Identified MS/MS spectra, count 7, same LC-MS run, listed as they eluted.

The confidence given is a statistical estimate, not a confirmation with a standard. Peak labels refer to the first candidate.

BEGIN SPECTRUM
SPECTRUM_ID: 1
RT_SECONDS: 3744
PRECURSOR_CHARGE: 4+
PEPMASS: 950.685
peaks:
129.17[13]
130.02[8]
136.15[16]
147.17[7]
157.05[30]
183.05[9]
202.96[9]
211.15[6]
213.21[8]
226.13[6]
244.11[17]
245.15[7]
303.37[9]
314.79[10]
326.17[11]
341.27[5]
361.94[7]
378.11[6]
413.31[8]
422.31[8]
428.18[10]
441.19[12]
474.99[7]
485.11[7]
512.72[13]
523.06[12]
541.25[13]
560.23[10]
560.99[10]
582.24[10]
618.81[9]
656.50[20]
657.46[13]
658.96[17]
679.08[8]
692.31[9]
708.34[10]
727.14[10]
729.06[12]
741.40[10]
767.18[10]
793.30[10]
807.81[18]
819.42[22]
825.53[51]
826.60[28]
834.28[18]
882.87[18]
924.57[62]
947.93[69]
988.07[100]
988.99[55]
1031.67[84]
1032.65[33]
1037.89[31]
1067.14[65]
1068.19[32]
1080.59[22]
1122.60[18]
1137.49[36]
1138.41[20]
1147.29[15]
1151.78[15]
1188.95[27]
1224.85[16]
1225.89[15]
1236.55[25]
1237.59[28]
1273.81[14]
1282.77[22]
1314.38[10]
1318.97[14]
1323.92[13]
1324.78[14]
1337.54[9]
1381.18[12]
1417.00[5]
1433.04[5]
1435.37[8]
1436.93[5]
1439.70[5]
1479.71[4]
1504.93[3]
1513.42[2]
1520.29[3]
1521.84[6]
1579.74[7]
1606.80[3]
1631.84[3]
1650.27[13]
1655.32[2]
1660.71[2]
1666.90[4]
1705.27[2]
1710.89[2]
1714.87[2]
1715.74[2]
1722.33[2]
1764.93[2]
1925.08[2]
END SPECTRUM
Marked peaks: y1 = 147.17, y4 = 378.11, y7 = 708.34, y13 = 1439.70, y15^2+ = 825.53, y16 = 1764.93, y18^2+ = 988.07, y19^2+ = 1031.67, y20^2+ = 1067.14, y22^2+ = 1188.95, y24^2+ = 1282.77, b4 = 428.18, b6 = 656.50, b7 = 819.42, b11 = 1137.49, b12 = 1236.55, b12^2+ = 618.81, y15-H2O = 1631.84, y21-H2O^2+ = 1122.60, y24-H2O^2+ = 1273.81, b15-NH3 = 1521.84, a17 = 1710.89, a1 or y1-H2O = 129.17, b5 or b10^2+ = 541.25, y10 or b10 = 1080.59, imm Y = 136.15, b11 iso1 = 1138.41
Candidate sequences:
1. RGDVLDYSSSGVSTNEASPLDPITEEDEKSDQSGSK - 0.99
Mods: none | Molecular formula: C155H247N43O68 | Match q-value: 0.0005 | Precursor neutral mass: 3798.711 Da | Stretches of unproven order: R1-V4, L5-D6, S8-G11, S13-T14, N15-E16, P19-L20, P22-I23, T24-K29, S30-Q32, S33-S35

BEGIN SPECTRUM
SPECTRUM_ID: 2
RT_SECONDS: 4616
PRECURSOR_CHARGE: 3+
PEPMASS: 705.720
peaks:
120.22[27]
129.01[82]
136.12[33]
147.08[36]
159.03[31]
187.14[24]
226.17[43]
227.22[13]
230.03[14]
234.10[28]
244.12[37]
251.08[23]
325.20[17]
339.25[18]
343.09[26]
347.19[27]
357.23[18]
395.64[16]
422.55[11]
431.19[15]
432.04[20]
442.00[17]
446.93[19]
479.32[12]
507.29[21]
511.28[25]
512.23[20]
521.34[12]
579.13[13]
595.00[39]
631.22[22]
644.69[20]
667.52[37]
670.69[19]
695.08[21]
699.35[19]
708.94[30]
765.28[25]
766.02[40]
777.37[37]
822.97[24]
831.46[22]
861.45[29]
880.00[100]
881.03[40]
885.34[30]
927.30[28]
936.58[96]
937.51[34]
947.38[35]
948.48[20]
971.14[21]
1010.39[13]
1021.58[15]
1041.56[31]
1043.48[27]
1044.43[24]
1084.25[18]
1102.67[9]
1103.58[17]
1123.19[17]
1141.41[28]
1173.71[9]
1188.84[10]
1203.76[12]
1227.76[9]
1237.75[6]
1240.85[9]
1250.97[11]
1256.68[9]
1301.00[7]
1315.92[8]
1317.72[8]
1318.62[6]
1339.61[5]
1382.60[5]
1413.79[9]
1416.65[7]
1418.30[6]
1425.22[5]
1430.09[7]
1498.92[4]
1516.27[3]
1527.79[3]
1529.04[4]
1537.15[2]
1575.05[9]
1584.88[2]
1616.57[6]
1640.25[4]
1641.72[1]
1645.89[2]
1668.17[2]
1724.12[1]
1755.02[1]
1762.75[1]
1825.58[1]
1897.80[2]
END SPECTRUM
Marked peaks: y1 = 147.08, y2 = 234.10, y3 = 347.19, y9 = 1041.56, y9^2+ = 521.34, y10^2+ = 595.00, y11 = 1317.72, y12 = 1416.65, y12^2+ = 708.94, y13^2+ = 765.28, y14^2+ = 822.97, y15^2+ = 880.00, y16^2+ = 936.58, y17^3+ = 667.52, b2 = 244.12, b3 = 357.23, b6 = 699.35, b15^2+ = 885.34, y1-H2O = 129.01, b2-H2O = 226.17, b3-H2O = 339.25, y11 iso1 = 1318.62
Candidate sequences:
1. DKINDLVEFPVRNLDLSK - 0.99
Mods: none | Molecular formula: C94H155N25O30 | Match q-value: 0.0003 | From protein: Ubiquitin carboxyl-terminal hydrolase 19 (Usp19, Q3UJD6) | Precursor neutral mass: 2114.138 Da | Stretches of unproven order: P10-D15

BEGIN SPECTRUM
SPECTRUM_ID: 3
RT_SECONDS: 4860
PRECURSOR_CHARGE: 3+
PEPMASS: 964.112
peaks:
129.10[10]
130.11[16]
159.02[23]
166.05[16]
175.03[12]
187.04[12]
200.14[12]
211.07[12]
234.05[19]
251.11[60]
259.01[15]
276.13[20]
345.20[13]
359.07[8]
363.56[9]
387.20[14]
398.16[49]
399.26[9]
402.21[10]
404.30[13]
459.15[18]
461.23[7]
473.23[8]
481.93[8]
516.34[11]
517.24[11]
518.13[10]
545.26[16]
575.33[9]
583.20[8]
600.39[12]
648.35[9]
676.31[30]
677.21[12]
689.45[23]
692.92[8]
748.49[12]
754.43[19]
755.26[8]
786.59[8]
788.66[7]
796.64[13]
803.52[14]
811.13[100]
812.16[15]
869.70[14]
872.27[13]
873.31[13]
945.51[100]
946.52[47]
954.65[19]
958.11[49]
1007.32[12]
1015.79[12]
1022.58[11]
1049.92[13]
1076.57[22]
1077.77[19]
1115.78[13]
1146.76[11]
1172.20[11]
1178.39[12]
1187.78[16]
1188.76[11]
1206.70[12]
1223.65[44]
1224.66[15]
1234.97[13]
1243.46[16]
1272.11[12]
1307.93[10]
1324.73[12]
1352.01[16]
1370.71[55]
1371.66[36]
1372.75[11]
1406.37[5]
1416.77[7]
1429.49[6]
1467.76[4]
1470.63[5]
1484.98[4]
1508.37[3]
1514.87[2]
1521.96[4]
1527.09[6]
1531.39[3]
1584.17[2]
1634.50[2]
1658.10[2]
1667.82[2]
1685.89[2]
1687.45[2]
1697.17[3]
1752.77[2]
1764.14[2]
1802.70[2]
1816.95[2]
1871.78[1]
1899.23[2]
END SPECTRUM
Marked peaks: y1 = 175.03, y2 = 276.13, y3 = 404.30, y6 = 689.45, y6^2+ = 345.20, y7 = 803.52, y7^2+ = 402.21, b2 = 259.01, b4 = 387.20, b12^2+ = 692.92, b21^2+ = 1187.78, a4 = 359.07, b5 or y9^2+ = 516.34, precursor-H2O^3+ = 958.11, imm W = 159.02
Candidate sequences:
1. (-17.03)-QFGAECKYQFQAWGECDLNTALKTR - 0.90
Mods: cyclisation to pyroglutamate on the N-terminus | Molecular formula: C128H188N34O39S2 | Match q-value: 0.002 | Precursor neutral mass: 2889.314 Da | Stretches of unproven order: Q1-F2, G3-A4, E5-A12, W13-L18, T20-A21

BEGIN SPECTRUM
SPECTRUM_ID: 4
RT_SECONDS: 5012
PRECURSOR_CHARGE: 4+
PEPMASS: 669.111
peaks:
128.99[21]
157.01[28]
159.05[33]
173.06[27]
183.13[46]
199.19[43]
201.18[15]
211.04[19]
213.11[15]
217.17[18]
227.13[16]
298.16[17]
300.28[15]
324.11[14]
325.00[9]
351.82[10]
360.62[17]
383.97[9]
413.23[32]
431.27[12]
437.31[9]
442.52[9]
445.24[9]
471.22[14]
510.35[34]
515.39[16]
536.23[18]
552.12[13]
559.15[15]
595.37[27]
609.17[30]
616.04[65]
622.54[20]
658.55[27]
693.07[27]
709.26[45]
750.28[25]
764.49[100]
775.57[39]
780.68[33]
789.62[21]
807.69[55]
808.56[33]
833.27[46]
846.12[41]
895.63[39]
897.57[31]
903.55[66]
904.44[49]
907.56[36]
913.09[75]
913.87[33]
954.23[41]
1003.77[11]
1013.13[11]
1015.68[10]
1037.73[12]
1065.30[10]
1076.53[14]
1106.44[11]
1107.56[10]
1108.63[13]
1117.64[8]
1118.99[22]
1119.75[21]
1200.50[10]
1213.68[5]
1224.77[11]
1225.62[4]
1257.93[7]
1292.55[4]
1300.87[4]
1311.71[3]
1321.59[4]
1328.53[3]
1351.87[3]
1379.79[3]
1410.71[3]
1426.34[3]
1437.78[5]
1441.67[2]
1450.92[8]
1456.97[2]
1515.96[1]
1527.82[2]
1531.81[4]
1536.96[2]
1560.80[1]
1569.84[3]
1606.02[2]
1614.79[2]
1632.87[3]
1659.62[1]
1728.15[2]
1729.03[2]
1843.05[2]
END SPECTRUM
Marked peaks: y8 = 1015.68, y10 = 1200.50, y11^2+ = 658.55, y13 = 1527.82, y13^2+ = 764.49, y13^3+ = 510.35, y14 = 1614.79, y16^2+ = 913.09, y16^3+ = 609.17, y18^2+ = 1013.13, y20^2+ = 1118.99, b2 = 227.13, b3 = 324.11, b4 = 437.31, b12^2+ = 622.54, y1-H2O = 157.01, a2 = 199.19, y6 or y14^2+ = 807.69
Candidate sequences:
1. LLPIPDSLPISPDDGQHADIYKLR - 0.99
Mods: none | Molecular formula: C121H193N31O37 | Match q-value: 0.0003 | From protein: Run domain Beclin-1-interacting and cysteine-rich domain-containing protein (Rubcn, Q80U62) | Precursor neutral mass: 2672.415 Da | Stretches of unproven order: P5-D6, S7-L8, P9-I10, G15-Q16, H17-R24

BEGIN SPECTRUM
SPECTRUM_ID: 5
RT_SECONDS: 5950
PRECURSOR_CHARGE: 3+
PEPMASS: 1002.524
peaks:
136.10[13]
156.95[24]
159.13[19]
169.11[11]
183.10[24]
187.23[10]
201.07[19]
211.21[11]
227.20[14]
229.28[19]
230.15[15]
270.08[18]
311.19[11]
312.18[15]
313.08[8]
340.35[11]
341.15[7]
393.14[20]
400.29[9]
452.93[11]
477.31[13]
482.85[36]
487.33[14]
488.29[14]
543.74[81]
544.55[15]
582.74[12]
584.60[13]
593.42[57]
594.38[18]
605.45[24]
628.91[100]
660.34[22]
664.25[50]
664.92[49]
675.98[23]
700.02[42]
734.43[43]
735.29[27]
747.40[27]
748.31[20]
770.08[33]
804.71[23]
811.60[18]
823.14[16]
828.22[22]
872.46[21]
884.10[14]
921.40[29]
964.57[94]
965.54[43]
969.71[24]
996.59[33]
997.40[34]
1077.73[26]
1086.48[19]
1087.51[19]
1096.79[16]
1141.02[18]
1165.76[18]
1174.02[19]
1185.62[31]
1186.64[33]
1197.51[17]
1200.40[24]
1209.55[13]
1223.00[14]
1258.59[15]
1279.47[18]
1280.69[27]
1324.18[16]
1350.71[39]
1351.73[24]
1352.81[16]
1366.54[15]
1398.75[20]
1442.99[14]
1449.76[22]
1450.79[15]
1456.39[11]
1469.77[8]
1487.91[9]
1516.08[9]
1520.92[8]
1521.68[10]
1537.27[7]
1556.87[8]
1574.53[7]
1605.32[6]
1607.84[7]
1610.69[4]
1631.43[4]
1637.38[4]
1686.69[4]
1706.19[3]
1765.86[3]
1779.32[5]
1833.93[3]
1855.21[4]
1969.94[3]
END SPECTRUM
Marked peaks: y4 = 477.31, y5 = 605.45, y8 = 964.57, y8^2+ = 482.85, y9 = 1077.73, y12 = 1350.71, y12^2+ = 675.98, y13 = 1449.76, y14 = 1520.92, y15 = 1607.84, y15^2+ = 804.71, y23^2+ = 1174.02, b2^2+ = 136.10, b3 = 400.29, b5 = 660.34, b6 = 747.40, b8^2+ = 487.33, b9 = 1086.48, b9^2+ = 543.74, b10 = 1185.62, b10^2+ = 593.42, b11^2+ = 628.91, b12^2+ = 664.25, b13 = 1398.75, b13^2+ = 700.02, b15 = 1556.87, b18^2+ = 921.40, b14-H2O^2+ = 734.43, b15-H2O^2+ = 770.08, precursor-H2O^3+ = 996.59, y8 iso1 = 965.54, y12 iso1 = 1351.73, y13 iso1 = 1450.79
Candidate sequences:
1. RNEFLSPELVAAASAVADSLPFDKQTTK - 0.98
Mods: none | Molecular formula: C133H213N35O44 | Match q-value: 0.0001 | From protein: Small ribosomal subunit protein mS31 (Mrps31, Q61733) | Precursor neutral mass: 3004.550 Da | Stretches of unproven order: R1-N2, F4-L5, P7-E8, A17-D18, P21-D23, Q25-K28

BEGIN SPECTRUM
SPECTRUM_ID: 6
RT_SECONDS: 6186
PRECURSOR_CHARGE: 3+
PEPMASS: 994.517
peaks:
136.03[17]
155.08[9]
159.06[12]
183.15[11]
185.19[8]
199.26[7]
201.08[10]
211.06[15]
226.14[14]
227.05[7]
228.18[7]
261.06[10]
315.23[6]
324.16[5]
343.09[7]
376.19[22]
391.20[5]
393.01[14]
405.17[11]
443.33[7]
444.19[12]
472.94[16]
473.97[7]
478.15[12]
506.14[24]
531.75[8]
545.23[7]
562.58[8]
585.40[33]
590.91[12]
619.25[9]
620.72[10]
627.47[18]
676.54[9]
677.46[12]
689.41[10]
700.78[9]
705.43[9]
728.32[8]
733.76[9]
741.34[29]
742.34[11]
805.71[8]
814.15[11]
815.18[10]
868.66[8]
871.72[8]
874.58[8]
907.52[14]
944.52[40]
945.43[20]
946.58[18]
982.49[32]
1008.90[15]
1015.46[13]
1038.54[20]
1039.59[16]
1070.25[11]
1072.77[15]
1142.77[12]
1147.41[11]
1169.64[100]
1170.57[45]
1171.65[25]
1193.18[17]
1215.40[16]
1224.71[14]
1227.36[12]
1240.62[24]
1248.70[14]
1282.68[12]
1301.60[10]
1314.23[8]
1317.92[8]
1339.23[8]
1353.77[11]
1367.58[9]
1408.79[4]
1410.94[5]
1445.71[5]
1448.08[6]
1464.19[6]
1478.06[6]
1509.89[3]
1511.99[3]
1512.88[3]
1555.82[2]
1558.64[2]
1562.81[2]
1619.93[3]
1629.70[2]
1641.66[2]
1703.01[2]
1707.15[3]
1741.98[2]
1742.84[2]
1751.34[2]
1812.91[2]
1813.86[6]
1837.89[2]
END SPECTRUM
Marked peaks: y6 = 689.41, y9 = 944.52, y9^2+ = 472.94, y10 = 1015.46, y12 = 1169.64, y12^2+ = 585.40, y13 = 1240.62, y13^2+ = 620.72, y14 = 1353.77, y14^2+ = 677.46, b9 = 1038.54, b10 = 1224.71, b12^2+ = 741.34, b14 = 1741.98, b14^2+ = 871.72, b15 = 1812.91, b21^2+ = 1147.41, y4-H2O = 444.19, b2-H2O = 211.06, a2 = 201.08, imm W = 159.06, y9 iso1 = 945.43, b9 iso1 = 1039.59, y12 iso1 = 1170.57, b14 iso1 = 1742.84
Candidate sequences:
1. EVPSRVQEIWQEFLAPGAPSAINLDSK - 0.90
Mods: none | Molecular formula: C134H209N35O42 | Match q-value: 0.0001 | From protein: Regulator of G-protein signaling 7 (Rgs7, O54829) | Precursor neutral mass: 2980.529 Da | Stretches of unproven order: E1-I9, Q11-E12, P16-G17, P19-A21, I22-K27

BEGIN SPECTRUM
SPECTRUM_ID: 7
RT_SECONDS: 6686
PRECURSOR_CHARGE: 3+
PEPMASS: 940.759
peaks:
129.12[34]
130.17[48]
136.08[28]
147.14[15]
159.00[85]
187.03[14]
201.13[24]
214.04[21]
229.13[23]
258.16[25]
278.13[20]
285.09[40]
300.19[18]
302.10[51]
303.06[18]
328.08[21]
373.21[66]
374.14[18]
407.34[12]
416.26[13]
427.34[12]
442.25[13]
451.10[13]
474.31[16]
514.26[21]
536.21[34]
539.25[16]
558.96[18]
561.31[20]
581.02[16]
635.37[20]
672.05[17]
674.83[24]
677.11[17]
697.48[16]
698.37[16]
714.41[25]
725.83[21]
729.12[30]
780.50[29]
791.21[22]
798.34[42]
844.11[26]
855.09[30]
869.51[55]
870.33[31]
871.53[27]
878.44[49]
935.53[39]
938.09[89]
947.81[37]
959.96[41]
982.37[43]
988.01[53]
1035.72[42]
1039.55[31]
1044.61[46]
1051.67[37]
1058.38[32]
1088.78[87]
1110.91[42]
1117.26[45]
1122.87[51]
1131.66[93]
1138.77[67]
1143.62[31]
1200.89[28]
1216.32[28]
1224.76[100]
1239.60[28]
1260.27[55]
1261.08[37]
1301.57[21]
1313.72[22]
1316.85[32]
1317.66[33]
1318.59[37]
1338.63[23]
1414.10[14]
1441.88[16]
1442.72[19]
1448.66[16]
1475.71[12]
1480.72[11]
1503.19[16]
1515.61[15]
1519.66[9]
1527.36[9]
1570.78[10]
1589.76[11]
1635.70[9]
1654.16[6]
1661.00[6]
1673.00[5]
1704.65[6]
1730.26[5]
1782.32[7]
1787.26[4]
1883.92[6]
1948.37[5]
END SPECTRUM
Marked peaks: y1 = 147.14, y2 = 278.13, y3 = 407.34, y4 = 536.21, y5 = 635.37, y6 = 798.34, y7 = 869.51, y8 = 982.37, y11 = 1313.72, y12 = 1442.72, y13 = 1570.78, y17^2+ = 988.01, y18^2+ = 1044.61, y19^3+ = 725.83, y20^2+ = 1131.66, y21^2+ = 1224.76, y22^2+ = 1260.27, y23^2+ = 1317.66, b2 = 302.10, b3 = 373.21, y1-H2O = 129.12, imm Y = 136.08, imm W = 159.00, b3 iso1 = 374.14, y7 iso1 = 870.33
Candidate sequences:
1. WDAWSSLGDMTKEEAMIAYVEEMK - 0.99
Mods: none | Molecular formula: C124H186N28O41S3 | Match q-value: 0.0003 | From protein: Acyl-CoA-binding domain-containing protein 5 (Acbd5, Q5XG73) | Precursor neutral mass: 2819.255 Da | Stretches of unproven order: G8-T11, E14-M16

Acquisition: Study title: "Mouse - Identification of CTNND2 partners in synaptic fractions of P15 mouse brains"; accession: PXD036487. In terms of species, the sample is from Mus musculus. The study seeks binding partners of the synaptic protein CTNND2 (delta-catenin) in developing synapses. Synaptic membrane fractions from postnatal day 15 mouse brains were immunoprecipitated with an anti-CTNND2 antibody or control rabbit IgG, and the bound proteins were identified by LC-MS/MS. Peptides were generated by digestion with trypsin. Instrument: Orbitrap Fusion; fragmentation: HCD. Fragment tolerance: 0.5 m/z.